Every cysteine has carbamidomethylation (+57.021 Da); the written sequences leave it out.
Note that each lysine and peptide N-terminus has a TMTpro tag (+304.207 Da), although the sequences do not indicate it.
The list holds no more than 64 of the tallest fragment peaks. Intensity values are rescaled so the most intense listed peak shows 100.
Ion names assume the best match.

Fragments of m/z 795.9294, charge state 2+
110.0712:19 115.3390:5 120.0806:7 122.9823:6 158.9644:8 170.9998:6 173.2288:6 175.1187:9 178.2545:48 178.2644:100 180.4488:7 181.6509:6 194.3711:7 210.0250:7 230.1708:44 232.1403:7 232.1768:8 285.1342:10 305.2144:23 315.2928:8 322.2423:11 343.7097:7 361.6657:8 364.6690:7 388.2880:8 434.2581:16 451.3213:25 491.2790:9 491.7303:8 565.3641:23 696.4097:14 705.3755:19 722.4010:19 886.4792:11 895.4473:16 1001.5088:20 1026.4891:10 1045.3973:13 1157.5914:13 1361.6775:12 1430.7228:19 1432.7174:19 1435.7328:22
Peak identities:
- y1 +K, 451.3213
- y2 +N, 565.3641
- y3 +M, 696.4097
- y4 +W(kyn), 886.4792
- y5 +D, 1001.5088
- y7 +GV, 1157.5914
- b1 +E, 434.2581
- b2 +G, 491.2790
- b4 +VD, 705.3755
- b5 +W(kyn), 895.4473
- b6 +M, 1026.4891
- whole tag, 305.2144
Candidates:
#1 EGVDW(kyn)MNK (0.90)
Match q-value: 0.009 | Source protein: NADH dehydrogenase [ubiquinone] flavoprotein 1, mitochondrial (Ndufv1, Q91YT0) | Taxon: Mus musculus

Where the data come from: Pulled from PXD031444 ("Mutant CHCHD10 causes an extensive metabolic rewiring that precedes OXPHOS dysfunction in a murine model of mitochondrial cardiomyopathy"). The sample under study is from Mus musculus. Sample conditions: material: heart. The peptides result from digestion with trypsin. Mass spectrometer: Orbitrap Fusion Lumos. Fragmentation method: HCD.